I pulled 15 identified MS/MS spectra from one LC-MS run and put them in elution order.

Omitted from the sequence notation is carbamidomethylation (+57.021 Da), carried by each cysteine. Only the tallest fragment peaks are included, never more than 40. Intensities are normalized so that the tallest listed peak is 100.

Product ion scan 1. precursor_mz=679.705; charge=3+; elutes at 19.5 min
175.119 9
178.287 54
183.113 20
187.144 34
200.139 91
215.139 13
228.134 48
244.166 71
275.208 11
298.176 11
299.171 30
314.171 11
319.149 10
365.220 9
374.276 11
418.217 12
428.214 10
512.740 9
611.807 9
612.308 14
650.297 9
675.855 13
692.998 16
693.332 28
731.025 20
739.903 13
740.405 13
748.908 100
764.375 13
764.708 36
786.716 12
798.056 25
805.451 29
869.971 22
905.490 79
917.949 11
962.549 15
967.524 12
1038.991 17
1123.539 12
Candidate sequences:
#1 NLAELPASAAHSHQHVVKK [0.90]
Assigned peaks: 275.208 y2 +KK | 374.276 y3 +V | 962.549 y8 | 748.908 y14^2 | 805.451 y15^2 +L | 869.971 y16^2 +E | 905.490 y17^2 +A | 228.134 b2 +NL | 299.171 b3 +A | 428.214 b4 +E | 739.903 y14-H2O^2 | 200.139 a2 | 314.171 int LAE | 740.405 y14-H2O^2+i

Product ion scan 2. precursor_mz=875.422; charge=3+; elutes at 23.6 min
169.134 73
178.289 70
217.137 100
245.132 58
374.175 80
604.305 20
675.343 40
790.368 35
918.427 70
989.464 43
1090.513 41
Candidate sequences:
#1 LMEIAQQQHAQQQTAGADASANNAK [0.90]
Assigned peaks: 604.305 y6 | 675.343 y7 +A | 790.368 y8 +D | 918.427 y10 +GA | 989.464 y11 +A | 1090.513 y12 +T | 245.132 b2 +LM | 374.175 b3 +E | 217.137 a2

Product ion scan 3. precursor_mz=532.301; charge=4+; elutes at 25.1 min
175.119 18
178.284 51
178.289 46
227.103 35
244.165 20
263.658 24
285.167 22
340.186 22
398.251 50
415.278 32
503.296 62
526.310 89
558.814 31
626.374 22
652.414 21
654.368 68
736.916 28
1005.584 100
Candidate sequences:
#1 RQLQQPEIQPNAAHLALAK [0.90]
Assigned peaks: 652.414 y6 | 1005.584 y10 | 503.296 y10^2 | 736.916 y14^2 | 285.167 b2 +RQ | 398.251 b3 +L | 526.310 b4 +Q | 263.658 b4^2 | 654.368 b5 +Q | 558.814 y11-NH3^2 | 626.374 a5 | 227.103 int PE | 340.186 int PEI

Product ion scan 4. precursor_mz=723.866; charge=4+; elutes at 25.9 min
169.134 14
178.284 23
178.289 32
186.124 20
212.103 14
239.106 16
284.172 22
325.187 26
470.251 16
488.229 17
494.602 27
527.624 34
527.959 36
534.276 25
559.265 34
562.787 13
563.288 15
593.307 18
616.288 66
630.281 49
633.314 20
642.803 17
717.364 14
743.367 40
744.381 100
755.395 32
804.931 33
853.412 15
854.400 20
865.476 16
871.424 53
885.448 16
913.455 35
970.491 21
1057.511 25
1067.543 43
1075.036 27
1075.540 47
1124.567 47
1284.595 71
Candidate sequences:
#1 RMEAAGKPTDKPNLVCGPVQICWHK [0.99]
Assigned peaks: 284.172 y2 +HK | 470.251 y3 +W | 630.281 y4 +C | 743.367 y5 +I | 871.424 y6 +Q | 970.491 y7 +V | 1067.543 y8 +P | 534.276 y8^2 | 1124.567 y9 +G | 562.787 y9^2 | 1284.595 y10 +C | 642.803 y10^2 | 1075.036 y18^2 | 488.229 b4 | 559.265 b5 +A | 616.288 b6 +G | 744.381 b7 +K | 1057.511 b10 +PTD | 593.307 b11^2 +K | 755.395 b14^2 +PNL | 804.931 b15^2 +V | 913.455 b17^2 +CG | 1075.540 b20^2 +PVQ | 717.364 b20^3 | 854.400 y6-NH3 | 633.314 b12-NH3^2 | 186.124 int GK | 212.103 int PN | 325.187 int PNL | 563.288 y9^2+i

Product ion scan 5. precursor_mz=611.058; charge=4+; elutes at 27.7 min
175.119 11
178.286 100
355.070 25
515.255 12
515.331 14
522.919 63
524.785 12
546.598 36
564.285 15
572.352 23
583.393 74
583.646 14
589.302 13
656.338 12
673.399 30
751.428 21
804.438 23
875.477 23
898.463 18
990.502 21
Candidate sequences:
#1 RLEEQLEHAAHHDAMTGLLNR [0.99]
Assigned peaks: 175.119 y1 +R | 515.331 y4 +LLN | 572.352 y5 +G | 673.399 y6 +T | 804.438 y7 +M | 875.477 y8 +A | 990.502 y9 +D | 564.285 y10^2 +H | 515.255 y14^3 | 656.338 b5 | 898.463 b7 +LE | 589.302 b10^2 +HAA | 522.919 b13^3 +HHD | 546.598 b14^3 +A

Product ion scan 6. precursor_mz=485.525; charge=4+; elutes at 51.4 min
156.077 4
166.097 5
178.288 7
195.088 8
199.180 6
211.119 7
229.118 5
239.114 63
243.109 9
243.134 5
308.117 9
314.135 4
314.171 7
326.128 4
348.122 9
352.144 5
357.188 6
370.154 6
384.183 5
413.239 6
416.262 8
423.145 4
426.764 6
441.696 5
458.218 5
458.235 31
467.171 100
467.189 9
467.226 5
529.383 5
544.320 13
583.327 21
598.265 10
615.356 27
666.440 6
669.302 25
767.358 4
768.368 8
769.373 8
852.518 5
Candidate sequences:
#1 LEAVIFTPTDWHLLRK [0.90]
Assigned peaks: 529.383 y4 | 666.440 y5 +H | 852.518 y6 +W | 426.764 y6^2 | 583.327 y9^2 +PTD | 243.134 b2 +LE | 314.171 b3 +A | 413.239 b4 +V

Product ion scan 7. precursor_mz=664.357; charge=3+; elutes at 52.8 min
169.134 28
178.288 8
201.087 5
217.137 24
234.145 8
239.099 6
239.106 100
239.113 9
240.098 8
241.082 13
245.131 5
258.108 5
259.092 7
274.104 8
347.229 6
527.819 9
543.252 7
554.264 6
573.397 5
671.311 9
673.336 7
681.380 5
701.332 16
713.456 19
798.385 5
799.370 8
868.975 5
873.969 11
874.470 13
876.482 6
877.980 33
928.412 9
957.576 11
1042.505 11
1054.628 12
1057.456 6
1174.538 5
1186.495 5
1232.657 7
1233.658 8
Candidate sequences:
#1 LMSGEIKGDQDMILLLSK [0.90]
Assigned peaks: 234.145 y2 +SK | 347.229 y3 +L | 573.397 y5 +LL | 1232.657 y11 | 873.969 y16^2 | 245.131 b2 +LM | 1174.538 b11 | 217.137 a2 | 274.104 int SGE | 874.470 y16^2+i | 1233.658 y11+i

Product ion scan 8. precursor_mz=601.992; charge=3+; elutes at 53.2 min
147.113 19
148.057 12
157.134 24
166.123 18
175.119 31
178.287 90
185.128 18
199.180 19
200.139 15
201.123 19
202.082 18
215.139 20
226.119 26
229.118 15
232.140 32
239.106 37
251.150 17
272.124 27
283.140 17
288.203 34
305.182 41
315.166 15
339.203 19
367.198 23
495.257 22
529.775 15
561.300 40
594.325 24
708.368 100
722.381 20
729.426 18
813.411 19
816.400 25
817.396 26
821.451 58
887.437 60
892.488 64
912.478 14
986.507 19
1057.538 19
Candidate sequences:
#1 EAAIQVSNVAIFNAATGK [0.90]
Assigned peaks: 147.113 y1 +K | 305.182 y3 +TG | 561.300 y6 +NAA | 708.368 y7 +F | 821.451 y8 +I | 892.488 y9 +A | 272.124 b3 +EAA | 813.411 b8 | 912.478 b9 +V | 367.198 b4-H2O | 495.257 b5-H2O | 594.325 b6-H2O | 315.166 int QVS

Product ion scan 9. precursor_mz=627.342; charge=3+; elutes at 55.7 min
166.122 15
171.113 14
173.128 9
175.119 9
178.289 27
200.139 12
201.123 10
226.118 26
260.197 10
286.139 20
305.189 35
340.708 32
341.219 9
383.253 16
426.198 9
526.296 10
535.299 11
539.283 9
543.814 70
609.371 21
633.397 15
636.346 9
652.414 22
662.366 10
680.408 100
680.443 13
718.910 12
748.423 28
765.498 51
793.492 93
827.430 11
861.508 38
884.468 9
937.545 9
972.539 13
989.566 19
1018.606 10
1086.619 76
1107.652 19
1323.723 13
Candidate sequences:
#1 LGDASLSEGLEQHLLGLK [0.90]
Assigned peaks: 260.197 y2 +LK | 680.443 y6 | 937.545 y8 +EQ | 1107.652 y10 +GL | 1323.723 y12 +SE | 662.366 y12^2 | 718.910 y13^2 +L | 171.113 b2 +LG | 286.139 b3 +D | 426.198 b5-H2O | 539.283 b6-H2O

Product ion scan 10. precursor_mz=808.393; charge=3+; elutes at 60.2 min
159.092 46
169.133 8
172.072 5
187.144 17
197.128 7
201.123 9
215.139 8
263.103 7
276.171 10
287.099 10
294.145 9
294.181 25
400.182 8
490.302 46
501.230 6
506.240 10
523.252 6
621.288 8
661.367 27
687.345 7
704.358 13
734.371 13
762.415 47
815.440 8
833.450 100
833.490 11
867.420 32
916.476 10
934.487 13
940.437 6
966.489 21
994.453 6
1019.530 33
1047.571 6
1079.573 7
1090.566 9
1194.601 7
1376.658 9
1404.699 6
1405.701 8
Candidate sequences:
#1 QPIVDEGSNAAFDIVYSDAQGVK [0.90]
Assigned peaks: 704.358 y7 | 867.420 y8 +Y | 966.489 y9 +V | 1079.573 y10 +I | 1194.601 y11 +D | 940.437 b9 | 994.453 b10-NH3

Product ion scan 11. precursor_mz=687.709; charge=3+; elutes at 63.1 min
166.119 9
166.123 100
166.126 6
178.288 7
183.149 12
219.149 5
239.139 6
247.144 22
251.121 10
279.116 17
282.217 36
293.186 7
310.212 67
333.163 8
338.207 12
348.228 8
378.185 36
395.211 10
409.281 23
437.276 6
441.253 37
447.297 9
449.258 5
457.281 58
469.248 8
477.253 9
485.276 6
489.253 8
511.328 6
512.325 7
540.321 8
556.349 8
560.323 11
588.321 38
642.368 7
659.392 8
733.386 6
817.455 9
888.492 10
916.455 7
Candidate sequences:
#1 YGTNALLVGGGAVAGTVLWNK [0.90]
Assigned peaks: 560.323 y4 | 659.392 y5 +V | 817.455 y7 +GT | 888.492 y8 +A | 733.386 b7 | 485.276 y9-H2O^2

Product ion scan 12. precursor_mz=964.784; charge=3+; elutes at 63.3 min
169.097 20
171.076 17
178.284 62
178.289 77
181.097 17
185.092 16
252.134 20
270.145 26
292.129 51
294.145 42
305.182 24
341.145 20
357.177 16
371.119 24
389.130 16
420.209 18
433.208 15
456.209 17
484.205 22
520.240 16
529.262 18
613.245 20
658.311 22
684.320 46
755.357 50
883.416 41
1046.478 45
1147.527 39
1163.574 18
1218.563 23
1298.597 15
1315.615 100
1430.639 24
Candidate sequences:
#1 EGSDIEAGVSLYQIDPATYQATYDSAK [0.90]
Assigned peaks: 305.182 y3 +SAK | 420.209 y4 +D | 684.320 y6 +TY | 755.357 y7 +A | 883.416 y8 +Q | 1046.478 y9 +Y | 1147.527 y10 +T | 1218.563 y11 +A | 1315.615 y12 +P | 658.311 y12^2 | 1430.639 y13 +D | 389.130 b4 | 433.208 y8-H2O^2 | 1298.597 y12-NH3 | 371.119 b4-H2O | 484.205 b5-H2O | 613.245 b6-H2O | 169.097 int PA | 252.134 int PAT-H2O | 270.145 int PAT | 292.129 int YQ | 357.177 int QID | 520.240 int YQID

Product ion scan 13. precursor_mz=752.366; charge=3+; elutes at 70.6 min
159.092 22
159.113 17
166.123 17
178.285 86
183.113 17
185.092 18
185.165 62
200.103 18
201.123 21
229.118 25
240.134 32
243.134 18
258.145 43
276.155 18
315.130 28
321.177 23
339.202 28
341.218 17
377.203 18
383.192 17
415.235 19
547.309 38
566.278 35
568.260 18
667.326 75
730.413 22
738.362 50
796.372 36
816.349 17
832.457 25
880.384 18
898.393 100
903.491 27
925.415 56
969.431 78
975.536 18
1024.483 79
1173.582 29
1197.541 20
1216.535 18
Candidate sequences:
#1 GLSVLM[+15.9949]LEAQDLACATSSASSK [0.90]
Assigned peaks: 321.177 y3 +SSK | 566.278 y6 +SSA | 667.326 y7 +T | 738.362 y8 +A | 898.393 y9 +C | 969.431 y10 +A | 1197.541 y12 +DL | 258.145 b3 +GLS | 730.413 b7 | 1173.582 b11 | 880.384 y9-H2O | 240.134 b3-H2O | 339.202 b4-H2O | 183.113 int LS-H2O | 200.103 int AQ | 201.123 int LS | 229.118 int DL | 243.134 int LE | 315.130 int AQD

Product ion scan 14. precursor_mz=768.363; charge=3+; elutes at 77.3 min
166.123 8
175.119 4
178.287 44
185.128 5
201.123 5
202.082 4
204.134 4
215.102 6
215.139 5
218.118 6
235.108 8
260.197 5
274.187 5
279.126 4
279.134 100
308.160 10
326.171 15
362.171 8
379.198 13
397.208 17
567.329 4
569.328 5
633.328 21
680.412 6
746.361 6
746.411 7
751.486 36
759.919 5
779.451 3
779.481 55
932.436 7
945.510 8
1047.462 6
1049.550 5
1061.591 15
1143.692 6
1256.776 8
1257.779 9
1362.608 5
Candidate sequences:
#1 [-17.0265]-QITALVSNMDSLDWYNGAHGK [0.90]
Assigned peaks: 204.134 y2 +GK | 746.361 y7 | 932.436 y8 +W | 1047.462 y9 +D | 1362.608 y12 +DSL | 326.171 b3 +[-17.0265]-QIT | 397.208 b4 +A | 308.160 b3-H2O | 379.198 b4-H2O

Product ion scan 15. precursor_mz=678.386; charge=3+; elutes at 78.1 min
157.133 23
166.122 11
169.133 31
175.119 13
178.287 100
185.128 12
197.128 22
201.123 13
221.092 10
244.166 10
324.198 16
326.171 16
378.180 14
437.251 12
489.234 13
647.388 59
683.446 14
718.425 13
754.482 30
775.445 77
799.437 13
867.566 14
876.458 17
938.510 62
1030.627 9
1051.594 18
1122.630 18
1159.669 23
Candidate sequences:
#1 AISIVENALAIYGAPIYVR [0.99]
Assigned peaks: 175.119 y1 +R | 437.251 y3 +YV | 647.388 y5 +PI | 324.198 y5^2 | 718.425 y6 +A | 775.445 y7 +G | 938.510 y8 +Y | 1051.594 y9 +I | 1122.630 y10 +A | 185.128 b2 +AI | 157.133 a2 | 244.166 a3 | 201.123 int IS | 221.092 int YG

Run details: Biological source: Escherichia coli. Conditions of this sample: run type: fraction series; strain: K12; material: affinity pull-down eluate from cell lysate; genotype: SPA-tagged nusG; treatment: anti-FLAG pull-down, bait NusG; extract: sulfo-SDA crosslinked tryptic peptides, peptide size exclusion fraction; fraction: SEC fraction 08. Enzyme: trypsin. Tandem mass spectra were obtained on Orbitrap Fusion Lumos.